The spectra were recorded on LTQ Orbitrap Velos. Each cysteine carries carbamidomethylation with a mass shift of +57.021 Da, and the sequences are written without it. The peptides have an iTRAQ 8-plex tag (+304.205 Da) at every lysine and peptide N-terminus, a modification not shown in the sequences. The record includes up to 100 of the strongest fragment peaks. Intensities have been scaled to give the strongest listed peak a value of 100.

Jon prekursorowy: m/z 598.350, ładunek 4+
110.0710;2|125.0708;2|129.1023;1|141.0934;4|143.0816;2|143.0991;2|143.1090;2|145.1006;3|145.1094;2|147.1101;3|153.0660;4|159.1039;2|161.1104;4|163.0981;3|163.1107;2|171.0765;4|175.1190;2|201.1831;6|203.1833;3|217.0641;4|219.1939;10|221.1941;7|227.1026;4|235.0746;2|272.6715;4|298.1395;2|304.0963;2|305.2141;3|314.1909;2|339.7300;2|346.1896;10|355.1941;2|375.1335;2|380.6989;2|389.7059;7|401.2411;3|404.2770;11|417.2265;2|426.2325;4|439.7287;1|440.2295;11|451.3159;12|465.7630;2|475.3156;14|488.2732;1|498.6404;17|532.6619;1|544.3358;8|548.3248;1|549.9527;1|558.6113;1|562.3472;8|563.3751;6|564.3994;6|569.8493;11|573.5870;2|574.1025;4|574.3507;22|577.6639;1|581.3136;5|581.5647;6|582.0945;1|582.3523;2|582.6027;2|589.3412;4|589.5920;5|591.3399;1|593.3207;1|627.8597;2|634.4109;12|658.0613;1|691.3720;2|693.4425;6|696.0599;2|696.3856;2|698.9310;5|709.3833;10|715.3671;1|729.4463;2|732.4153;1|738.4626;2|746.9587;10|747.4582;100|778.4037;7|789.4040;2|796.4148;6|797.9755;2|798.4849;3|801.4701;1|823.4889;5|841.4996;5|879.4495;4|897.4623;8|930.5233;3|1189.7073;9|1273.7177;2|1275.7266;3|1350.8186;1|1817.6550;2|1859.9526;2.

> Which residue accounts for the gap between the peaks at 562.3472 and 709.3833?
The observed gap, 147.0361, agrees with the residue mass of methionine (M) with oxidation, 147.0354.

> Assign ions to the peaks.
y1 at 451.3159, y2 at 564.3994, y3 at 693.4425, y4^2+ at 563.3751, y6^2+ at 634.4109, y7^2+ at 698.9310, y8^2+ at 747.4582, y8^3+ at 498.6404, y9^2+ at 797.9755, y10^2+ at 841.4996, b1 at 404.2770, b2 at 475.3156, b3 at 562.3472, b4 at 709.3833, b5 at 796.4148, b6 at 897.4623, b3-H2O at 544.3358, b4-H2O at 691.3720, b5-CH4SO at 732.4153, b5-H2O at 778.4037, b6-H2O at 879.4495, b7-CH4SO at 930.5233, prec-CH4SO^4+ at 582.3523, int. AA at 143.0816, int. SM[+15.9949]-H2O at 217.0641, int. PE at 227.1026, int. SM[+15.9949] at 235.0746, int. PEA at 298.1395, int. PEAAK at 801.4701, tag ion at 305.2141, prec-CH4SO^4+ iso1 at 582.6027, y9^2+ iso1 at 798.4849

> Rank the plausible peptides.
VASM[+15.9949]STPEAAKELK - almost certain